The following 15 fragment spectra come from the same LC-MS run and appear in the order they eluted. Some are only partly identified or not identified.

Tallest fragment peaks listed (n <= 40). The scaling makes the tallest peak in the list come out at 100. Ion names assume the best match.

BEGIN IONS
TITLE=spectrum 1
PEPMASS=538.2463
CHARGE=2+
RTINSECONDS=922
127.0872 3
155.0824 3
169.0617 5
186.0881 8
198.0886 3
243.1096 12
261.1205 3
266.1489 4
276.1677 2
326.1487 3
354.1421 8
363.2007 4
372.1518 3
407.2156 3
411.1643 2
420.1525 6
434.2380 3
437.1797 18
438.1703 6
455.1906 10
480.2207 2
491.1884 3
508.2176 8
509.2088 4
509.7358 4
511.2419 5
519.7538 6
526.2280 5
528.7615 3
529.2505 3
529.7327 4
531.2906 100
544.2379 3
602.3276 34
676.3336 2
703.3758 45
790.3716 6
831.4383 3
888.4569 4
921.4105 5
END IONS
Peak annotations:
y5	676.33
y6	790.37
y7	921.41
y8^2	509.74
b2	155.08
a2	127.09
parent-NH3^2	529.73
Best match: GPMNEDREK
Probability: 0.90
Probable second peptide in the scan: EGGQTAPASTR, charge 2, m/z 537.76; its peaks: y2 276.17, y3 363.20, b4 372.15, y4 434.24, y5 531.29, b6 544.24, y6 602.33, y7 703.38, y8 831.44, y9 888.46

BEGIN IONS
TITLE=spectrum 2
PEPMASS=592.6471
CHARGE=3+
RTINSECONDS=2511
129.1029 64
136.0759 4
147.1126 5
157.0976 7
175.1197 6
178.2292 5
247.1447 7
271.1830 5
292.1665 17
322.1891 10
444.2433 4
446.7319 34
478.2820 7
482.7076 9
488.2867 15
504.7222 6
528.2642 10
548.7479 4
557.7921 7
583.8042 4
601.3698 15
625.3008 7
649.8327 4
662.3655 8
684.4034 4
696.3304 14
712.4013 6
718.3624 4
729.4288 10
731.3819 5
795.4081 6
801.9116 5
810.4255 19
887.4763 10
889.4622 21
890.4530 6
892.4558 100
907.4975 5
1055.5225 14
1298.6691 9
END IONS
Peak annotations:
y1	147.11
y4	488.29
y5	601.37
y6	729.43
y7	889.46
y9^2	557.79
y11	1298.67
y11^2	649.83
y12^2	718.36
y14^2	810.43
b2	157.10
b5	478.28
b7	662.37
b9	887.48
b9^2	444.24
y6-NH3	712.40
y14-NH3^2	801.91
a2	129.10
internal-LAH	322.19
Best match: GVLAHPSPQC[+57.0215]QINQVK
Probability: 0.99
Probable second peptide in the scan: KYPVASFTDR, charge 2, m/z 592.31; its peaks: y1 175.12, b2 292.17, y5 625.30, y6 696.33, y7 795.41, y8 892.46, y9 1055.52

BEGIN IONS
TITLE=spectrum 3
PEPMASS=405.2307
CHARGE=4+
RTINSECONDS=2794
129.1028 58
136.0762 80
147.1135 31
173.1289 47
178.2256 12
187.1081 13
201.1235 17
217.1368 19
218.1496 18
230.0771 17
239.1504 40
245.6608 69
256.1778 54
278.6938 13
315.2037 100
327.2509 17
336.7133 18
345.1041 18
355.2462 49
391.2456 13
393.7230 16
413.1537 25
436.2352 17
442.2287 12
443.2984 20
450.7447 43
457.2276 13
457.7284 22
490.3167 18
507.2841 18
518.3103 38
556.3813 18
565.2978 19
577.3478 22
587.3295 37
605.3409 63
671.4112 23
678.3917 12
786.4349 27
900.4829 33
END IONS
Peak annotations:
y1	147.11
y2	218.15
y3	315.20
y4	443.30
y5	556.38
y5^2	278.69
y6	671.41
y7	786.43
y7^2	393.72
y8	900.48
y8^2	450.74
y9^2	507.28
b2	256.18
b3	355.25
b4	518.31
b5	605.34
y1-H2O	129.10
y2-NH3	201.12
y8-NH3^2	442.23
b2-NH3	239.15
b5-H2O	587.33
a3	327.25
a4	490.32
a5	577.35
internal-ND	230.08
internal-NDD	345.10
Y immonium	136.08
Best match: VRVYSLNDDLKPAK
Probability: 0.99

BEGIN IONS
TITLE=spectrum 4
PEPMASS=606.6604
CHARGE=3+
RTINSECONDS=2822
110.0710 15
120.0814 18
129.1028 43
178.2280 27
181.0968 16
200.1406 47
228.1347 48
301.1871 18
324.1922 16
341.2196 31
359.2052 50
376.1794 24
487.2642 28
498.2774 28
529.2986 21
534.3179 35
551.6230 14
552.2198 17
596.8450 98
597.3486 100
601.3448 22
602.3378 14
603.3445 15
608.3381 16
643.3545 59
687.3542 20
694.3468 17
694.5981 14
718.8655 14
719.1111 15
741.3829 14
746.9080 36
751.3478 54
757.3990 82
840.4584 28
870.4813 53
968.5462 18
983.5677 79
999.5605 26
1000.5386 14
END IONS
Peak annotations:
y6	751.35
y6^2	376.18
b2	228.13
b6	741.38
b7	840.46
b8	968.55
b9^2	534.32
y1-H2O	129.10
y6-CH4SO	687.35
a2	200.14
Best match: LNEREVVKVPMM[+15.9949]QTK
Probability: 0.55
Also possible: LNEREVVKVPM[+15.9949]MQTK 0.35
The doubt is over which residue is modified.
Probable second peptide in the scan: QVLLNGVQPSR, charge 2, m/z 605.85; its peaks: b3 341.22, y3 359.21, y4 487.26, y6 643.35, y7 757.40, y8 870.48, y9 983.57

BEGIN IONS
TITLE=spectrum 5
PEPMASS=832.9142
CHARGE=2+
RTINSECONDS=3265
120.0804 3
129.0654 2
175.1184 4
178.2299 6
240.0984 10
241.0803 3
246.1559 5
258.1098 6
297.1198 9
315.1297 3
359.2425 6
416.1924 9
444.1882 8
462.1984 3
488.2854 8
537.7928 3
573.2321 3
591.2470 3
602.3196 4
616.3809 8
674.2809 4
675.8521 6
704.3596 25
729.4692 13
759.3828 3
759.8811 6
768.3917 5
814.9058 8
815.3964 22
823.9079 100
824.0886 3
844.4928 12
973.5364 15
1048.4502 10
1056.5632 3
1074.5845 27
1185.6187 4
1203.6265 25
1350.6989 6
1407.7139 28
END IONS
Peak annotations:
y1	175.12
y2	246.16
y3	359.24
y4	488.29
y5	616.38
y6	729.47
y7	844.49
y8	973.54
y9	1074.58
y9^2	537.79
y10	1203.63
y10^2	602.32
y11	1350.70
y11^2	675.85
y12	1407.71
y12^2	704.36
y13^2	768.39
b2	258.11
b3	315.13
b4	462.20
b5	591.25
y9-H2O	1056.56
y10-H2O	1185.62
y13-H2O^2	759.38
y13-NH3^2	759.88
b2-H2O	240.10
b2-NH3	241.08
b3-H2O	297.12
b4-H2O	444.19
b5-H2O	573.23
b6-H2O	674.28
parent-H2O^2	823.91
F immonium	120.08
Best match: EQGFETEDIKEIAR
Probability: 0.99

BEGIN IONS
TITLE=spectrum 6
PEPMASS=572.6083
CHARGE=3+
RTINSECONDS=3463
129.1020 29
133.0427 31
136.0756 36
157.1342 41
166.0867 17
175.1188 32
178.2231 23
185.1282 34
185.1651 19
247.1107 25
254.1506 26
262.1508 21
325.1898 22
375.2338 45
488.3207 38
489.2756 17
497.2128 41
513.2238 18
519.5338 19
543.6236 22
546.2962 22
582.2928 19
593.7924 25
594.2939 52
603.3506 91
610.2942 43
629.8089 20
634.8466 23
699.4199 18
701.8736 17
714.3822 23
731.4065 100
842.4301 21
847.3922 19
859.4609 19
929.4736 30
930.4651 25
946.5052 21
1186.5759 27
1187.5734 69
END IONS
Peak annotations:
y1	175.12
y2	262.15
y3	375.23
y4	488.32
y5	603.35
y6	731.41
y7	859.46
y8	946.51
b2	247.11
b4	497.21
b5	610.29
y6-NH3	714.38
y7-NH3	842.43
y8-NH3	929.47
b5-CH4SO	546.30
a5	582.29
C(cam) immonium	133.04
Y immonium	136.08
Best match: VM[+15.9949]SYIC[+57.0215]SQQDILSR
Probability: 0.99

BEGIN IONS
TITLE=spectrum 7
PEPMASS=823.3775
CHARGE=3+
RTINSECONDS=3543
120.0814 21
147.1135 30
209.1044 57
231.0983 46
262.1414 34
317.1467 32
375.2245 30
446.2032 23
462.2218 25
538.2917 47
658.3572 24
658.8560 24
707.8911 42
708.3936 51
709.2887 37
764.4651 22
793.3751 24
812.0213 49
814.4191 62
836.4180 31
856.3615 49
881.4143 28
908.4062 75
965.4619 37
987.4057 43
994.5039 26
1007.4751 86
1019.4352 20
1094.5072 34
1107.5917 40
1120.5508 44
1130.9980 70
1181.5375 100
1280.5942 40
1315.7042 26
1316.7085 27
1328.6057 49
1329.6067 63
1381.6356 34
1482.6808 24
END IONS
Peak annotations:
y1	147.11
b2	209.10
b7	709.29
b8	856.36
b9	987.41
F immonium	120.08
Best match: AHGEGQEFMTTC[+57.0215]LVDKEEMKK
Probability: 0.90
Probable second peptide in the scan: TEVSNNHVLIYLDK, charge 2, m/z 822.94; its peaks: b2 231.10, y2 262.14, y3 375.22, y4 538.29, b8 881.41, b9 994.50, b10 1107.59, y11 1315.70

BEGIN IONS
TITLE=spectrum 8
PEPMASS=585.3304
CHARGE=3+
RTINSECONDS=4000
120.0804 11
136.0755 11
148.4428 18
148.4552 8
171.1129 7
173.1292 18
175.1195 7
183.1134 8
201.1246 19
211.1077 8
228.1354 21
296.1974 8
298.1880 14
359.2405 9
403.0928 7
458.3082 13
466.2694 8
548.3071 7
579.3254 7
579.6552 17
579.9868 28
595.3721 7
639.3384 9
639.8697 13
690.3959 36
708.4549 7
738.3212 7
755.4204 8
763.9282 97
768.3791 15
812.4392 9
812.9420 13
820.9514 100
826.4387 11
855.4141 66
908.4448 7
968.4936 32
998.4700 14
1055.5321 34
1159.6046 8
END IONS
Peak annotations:
y1	175.12
y3	359.24
y4	458.31
y5	595.37
y5^2	298.19
y6	708.45
y11^2	639.87
y12^2	690.40
y13^2	763.93
y14^2	820.95
b2	228.14
b10	1159.60
y13-NH3^2	755.42
y14-NH3^2	812.44
b2-NH3	211.11
parent-H2O^3	579.33
parent-NH3^3	579.66
internal-AV	171.11
F immonium	120.08
parent-NH3^3+i	579.99
y14-NH3^2+i	812.94
Best match: INFTEDRAVLHVALR
Probability: 0.99

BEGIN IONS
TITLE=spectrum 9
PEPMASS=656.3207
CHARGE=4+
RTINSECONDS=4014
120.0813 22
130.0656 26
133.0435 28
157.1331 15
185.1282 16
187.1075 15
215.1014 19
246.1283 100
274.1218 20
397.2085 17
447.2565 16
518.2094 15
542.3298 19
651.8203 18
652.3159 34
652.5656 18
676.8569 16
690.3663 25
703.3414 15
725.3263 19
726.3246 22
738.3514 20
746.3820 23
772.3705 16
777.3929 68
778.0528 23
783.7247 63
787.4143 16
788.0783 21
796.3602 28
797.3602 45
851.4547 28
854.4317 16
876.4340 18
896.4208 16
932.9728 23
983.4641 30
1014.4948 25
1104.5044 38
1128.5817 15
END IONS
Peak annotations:
y5	542.33
y10	1104.50
y15^2	876.43
y16^2	932.97
y20^3	783.72
b2	274.12
b11^2	703.34
a1	133.04
a2	246.13
parent-H2O^4	651.82
F immonium	120.08
Best match: C[+57.0215]LNNQQLHFLHIGSC[+57.0215]EEGPQLK
Probability: 0.90

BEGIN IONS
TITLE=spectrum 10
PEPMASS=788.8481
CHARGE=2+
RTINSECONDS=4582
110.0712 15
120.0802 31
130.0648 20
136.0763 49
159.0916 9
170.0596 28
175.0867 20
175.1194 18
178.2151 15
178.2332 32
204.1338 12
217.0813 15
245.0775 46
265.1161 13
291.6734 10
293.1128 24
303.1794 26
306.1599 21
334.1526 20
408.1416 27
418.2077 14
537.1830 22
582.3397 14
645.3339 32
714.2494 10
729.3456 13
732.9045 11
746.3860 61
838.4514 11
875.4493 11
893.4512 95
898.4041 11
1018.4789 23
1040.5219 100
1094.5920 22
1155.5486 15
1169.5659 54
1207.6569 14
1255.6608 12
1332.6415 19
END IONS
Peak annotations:
y1	175.12
y2	303.18
y3	418.21
y5	645.33
y6	746.39
y7	893.45
y8	1040.52
y9	1169.57
y10	1332.64
b2	245.08
b3	408.14
b4	537.18
y7-H2O	875.45
a2	217.08
internal-EY	293.11
F immonium	120.08
Y immonium	136.08
Best match: DEYEFFTNLDQR
Probability: 0.90

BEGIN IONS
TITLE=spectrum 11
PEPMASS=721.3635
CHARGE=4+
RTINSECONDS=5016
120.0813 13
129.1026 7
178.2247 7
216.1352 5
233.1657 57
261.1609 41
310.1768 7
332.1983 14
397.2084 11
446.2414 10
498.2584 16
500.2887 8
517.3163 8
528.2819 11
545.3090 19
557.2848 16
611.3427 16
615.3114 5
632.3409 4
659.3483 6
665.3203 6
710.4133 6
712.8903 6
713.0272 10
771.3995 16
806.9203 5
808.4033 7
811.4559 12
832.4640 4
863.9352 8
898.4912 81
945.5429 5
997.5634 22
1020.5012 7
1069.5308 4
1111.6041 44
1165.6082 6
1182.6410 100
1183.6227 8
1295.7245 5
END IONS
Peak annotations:
y8^2	557.28
y10^2	665.32
y12^2	771.40
y13^2	806.92
y14^2	863.94
y17^2	1020.50
y18^3	713.03
b7	659.35
F immonium	120.08
Best match: GFGGVQISPPSENAVITDPSRPWWER
Probability: 0.90

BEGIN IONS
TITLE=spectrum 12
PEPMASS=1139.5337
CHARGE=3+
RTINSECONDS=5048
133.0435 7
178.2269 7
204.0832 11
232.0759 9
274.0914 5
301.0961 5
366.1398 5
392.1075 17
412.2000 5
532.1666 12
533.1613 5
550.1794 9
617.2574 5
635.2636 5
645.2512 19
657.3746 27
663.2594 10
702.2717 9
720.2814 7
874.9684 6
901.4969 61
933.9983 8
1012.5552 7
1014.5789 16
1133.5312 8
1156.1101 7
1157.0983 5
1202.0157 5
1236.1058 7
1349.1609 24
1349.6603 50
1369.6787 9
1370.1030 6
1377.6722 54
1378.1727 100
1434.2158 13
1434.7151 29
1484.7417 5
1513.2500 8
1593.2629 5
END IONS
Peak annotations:
y5	657.37
y7	901.50
y8	1014.58
y16^2	934.00
y19^2	1156.11
y20^2	1236.11
y22^2	1349.16
y23^2	1377.67
y24^2	1434.22
y25^2	1484.74
y26^2	1513.25
y27^2	1593.26
b2	232.08
b3	392.11
b5	550.18
b6	663.26
b7	720.28
b21^2	1202.02
b5-H2O	532.17
b6-H2O	645.25
b7-H2O	702.27
a1	133.04
a2	204.08
a6	635.26
parent-H2O^3	1133.53
internal-PWQ	412.20
y22^2+i	1349.66
y23^2+i	1378.17
y24^2+i	1434.72
Best match: C[+57.0215]AC[+57.0215]GTLGPEC[+57.0215]C[+57.0215]QRPQGSQQNLLPFPWQVK
Probability: 0.90

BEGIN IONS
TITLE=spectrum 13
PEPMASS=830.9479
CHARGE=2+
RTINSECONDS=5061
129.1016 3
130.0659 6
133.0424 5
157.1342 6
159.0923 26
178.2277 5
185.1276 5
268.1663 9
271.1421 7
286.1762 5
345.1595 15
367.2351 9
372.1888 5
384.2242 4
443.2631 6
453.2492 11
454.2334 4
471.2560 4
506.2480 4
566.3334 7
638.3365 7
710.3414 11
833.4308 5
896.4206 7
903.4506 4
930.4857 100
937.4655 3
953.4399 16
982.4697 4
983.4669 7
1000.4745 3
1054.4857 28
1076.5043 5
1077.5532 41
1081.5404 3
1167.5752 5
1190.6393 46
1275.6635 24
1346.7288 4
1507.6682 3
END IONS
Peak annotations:
y8	833.43
y9	930.49
y10	1077.55
y11	1190.64
y13	1346.73
b4	372.19
b5	471.26
b5-H2O	453.25
b5-NH3	454.23
b6-H2O	566.33
a5	443.26
internal-NGV	271.14
internal-INGV	384.22
Best match: SINGVLFPGGSVNLMR
Probability: 0.90

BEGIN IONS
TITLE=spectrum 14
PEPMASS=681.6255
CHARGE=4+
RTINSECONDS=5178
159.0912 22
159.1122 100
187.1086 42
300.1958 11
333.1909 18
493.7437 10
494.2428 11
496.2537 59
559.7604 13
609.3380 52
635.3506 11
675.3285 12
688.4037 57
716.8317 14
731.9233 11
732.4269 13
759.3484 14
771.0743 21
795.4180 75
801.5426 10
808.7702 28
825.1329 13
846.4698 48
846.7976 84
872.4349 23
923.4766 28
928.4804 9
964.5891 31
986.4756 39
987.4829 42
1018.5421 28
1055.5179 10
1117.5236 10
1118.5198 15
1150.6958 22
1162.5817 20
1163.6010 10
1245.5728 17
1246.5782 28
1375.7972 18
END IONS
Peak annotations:
y8	964.59
y10	1150.70
y12	1375.80
y13^2	731.92
y18^2	1018.54
y20^3	771.07
y21^3	808.77
y22^3	846.47
b2	187.11
b3	300.20
b6	688.40
a2	159.11
y13^2+i	732.43
y22^3+i	846.80
Best match: SVLLM[+15.9949]KPEAEFSPQSVYNLLSVKK
Probability: 0.90

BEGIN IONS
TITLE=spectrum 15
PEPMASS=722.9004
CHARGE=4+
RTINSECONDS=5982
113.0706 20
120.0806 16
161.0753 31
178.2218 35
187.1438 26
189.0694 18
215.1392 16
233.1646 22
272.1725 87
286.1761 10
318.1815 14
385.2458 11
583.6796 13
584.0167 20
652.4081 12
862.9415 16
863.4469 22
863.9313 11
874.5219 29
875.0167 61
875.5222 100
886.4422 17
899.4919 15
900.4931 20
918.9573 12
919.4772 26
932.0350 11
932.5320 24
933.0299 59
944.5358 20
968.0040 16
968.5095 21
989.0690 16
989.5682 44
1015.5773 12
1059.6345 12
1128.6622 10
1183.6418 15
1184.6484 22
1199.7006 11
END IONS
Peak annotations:
y2	272.17
y14^2	862.94
y15^2	919.48
y16^2	968.00
b2	215.14
b3	286.18
b4	385.25
b7-H2O	652.41
a2	187.14
F immonium	120.08
y14^2+i	863.45
y16^2+i	968.51
Best match: TLAVITALGNPINEPLFYHILNPDPR
Probability: 0.90

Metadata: The digestion used trypsin. MS2 spectra: HCD, acquired on Orbitrap Fusion Lumos.